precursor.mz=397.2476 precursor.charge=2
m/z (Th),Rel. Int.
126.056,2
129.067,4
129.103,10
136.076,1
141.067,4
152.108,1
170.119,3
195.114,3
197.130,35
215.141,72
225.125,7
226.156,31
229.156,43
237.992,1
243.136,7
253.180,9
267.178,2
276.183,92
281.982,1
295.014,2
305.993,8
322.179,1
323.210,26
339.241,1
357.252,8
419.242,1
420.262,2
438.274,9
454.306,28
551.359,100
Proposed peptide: ELPPKPL [0.98]
Modifications: none
Calculated mass: 792.4745 Da
Intensity explained: 82%
Backbone bonds with an ion: 4 of 6
Neutral mass: 792.481 Da
Residues whose order the peaks leave open: E1-L2, P6-L7
Explained peaks: 195.11 -> PP internal, 215.14 -> a(2), 225.13 -> b(2)-H2O, 226.16 -> PK internal, 229.16 -> y(2), 243.14 -> b(2), 276.18 -> y(5)^2, 322.18 -> b(3)-H2O, 323.21 -> PPK internal, 339.24 -> y(3)-H2O, 357.25 -> y(3), 420.26 -> PPKP internal, 454.31 -> y(4), 551.36 -> y(5)

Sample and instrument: Sample: Homo sapiens. The data were collected using HCD fragmentation.